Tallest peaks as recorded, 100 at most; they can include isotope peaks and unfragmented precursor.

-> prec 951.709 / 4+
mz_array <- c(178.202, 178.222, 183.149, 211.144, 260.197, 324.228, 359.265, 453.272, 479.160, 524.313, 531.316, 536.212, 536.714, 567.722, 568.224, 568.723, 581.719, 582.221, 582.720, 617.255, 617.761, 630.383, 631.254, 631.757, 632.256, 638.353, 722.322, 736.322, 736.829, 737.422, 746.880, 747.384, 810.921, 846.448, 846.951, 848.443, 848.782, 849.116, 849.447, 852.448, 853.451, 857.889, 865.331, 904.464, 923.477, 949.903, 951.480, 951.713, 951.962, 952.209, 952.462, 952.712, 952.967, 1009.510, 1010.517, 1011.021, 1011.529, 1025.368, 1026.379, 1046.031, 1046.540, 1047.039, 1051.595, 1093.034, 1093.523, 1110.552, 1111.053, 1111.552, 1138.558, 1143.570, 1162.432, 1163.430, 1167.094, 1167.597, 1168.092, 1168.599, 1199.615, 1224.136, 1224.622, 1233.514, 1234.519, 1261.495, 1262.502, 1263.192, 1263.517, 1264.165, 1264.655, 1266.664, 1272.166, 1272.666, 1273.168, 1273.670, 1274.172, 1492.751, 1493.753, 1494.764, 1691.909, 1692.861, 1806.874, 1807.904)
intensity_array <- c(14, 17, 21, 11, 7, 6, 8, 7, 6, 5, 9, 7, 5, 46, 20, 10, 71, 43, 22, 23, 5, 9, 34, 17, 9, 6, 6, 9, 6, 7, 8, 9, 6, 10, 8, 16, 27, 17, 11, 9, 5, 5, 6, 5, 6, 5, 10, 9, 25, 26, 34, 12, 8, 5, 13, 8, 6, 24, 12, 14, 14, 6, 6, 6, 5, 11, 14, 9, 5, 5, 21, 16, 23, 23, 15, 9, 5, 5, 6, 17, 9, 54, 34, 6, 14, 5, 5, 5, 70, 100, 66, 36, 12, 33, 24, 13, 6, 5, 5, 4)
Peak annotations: 183.149 is internal-PI-CO, 211.144 is internal-PI, 260.197 is y2+, 324.228 is internal-PIL, 359.265 is y3+, 453.272 is internal-PILE, 479.160 is b4+, 531.316 is y5+, 581.719 is b9++, 582.221 is b9++ isotope, 582.720 is b9++ 2nd isotope, 630.383 is y6+, 631.254 is b10++, 631.757 is b10++ isotope, 632.256 is b10++ 2nd isotope, 638.353 is internal-PILEAN, 736.322 is b12++, 736.829 is b12++ isotope, 746.880 is y13++, 747.384 is y13++ isotope, 810.921 is y14++, 846.448 is y15++, 846.951 is y15++ isotope, 848.443 is y23+++, 848.782 is y23+++ isotope, 849.116 is y23+++ 2nd isotope, 849.447 is y23+++ 3rd isotope, 865.331 is b7+, 904.464 is y8-H2O+, 951.713 is precursor++++, 951.962 is precursor++++ isotope, 952.209 is precursor++++ 2nd isotope, 952.462 is precursor++++ 3rd isotope, 1009.510 is y9+, 1010.517 is y18++, 1011.021 is y18++ isotope, 1011.529 is y18++ 2nd isotope, 1025.368 is b8+, 1026.379 is b8+ isotope, 1046.031 is y19++, 1046.540 is y19++ isotope, 1047.039 is y19++ 2nd isotope, 1110.552 is y20++, 1111.053 is y20++ isotope, 1111.552 is y20++ 2nd isotope, 1138.558 is y10+, 1162.432 is b9+, 1163.430 is b9+ isotope, 1167.094 is y21++, 1167.597 is y21++ isotope, 1168.092 is y21++ 2nd isotope, 1168.599 is y21++ 3rd isotope, 1261.495 is b10+, 1262.502 is b10+ isotope, 1266.664 is y11+, 1272.166 is y23++, 1272.666 is y23++ isotope, 1273.168 is y23++ 2nd isotope, 1273.670 is y23++ 3rd isotope, 1492.751 is y13+, 1493.753 is y13+ isotope, 1494.764 is y13+ 2nd isotope, 1691.909 is y15+
Leading candidate: C[Pyro-carbamidomethyl]SFTKEEC[Carbamidomethyl]HVPILEANVDAKPEKESYEVGDVLK 0.70 or anything else 0.30
Observed mass: 3802.807 Da

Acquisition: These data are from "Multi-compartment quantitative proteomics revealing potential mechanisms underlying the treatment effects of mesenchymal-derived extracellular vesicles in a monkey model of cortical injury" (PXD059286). Sample species: Macaca mulatta. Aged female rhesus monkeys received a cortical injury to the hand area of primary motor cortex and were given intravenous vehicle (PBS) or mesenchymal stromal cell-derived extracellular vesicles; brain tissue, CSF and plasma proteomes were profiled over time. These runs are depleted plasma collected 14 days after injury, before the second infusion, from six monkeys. Recorded for this sample: material: depleted plasma; health: cortical injury of primary motor cortex; time: 14 days after injury (before second infusion). Digestion was done with trypsin. Instrument: Orbitrap Fusion Lumos, HCD.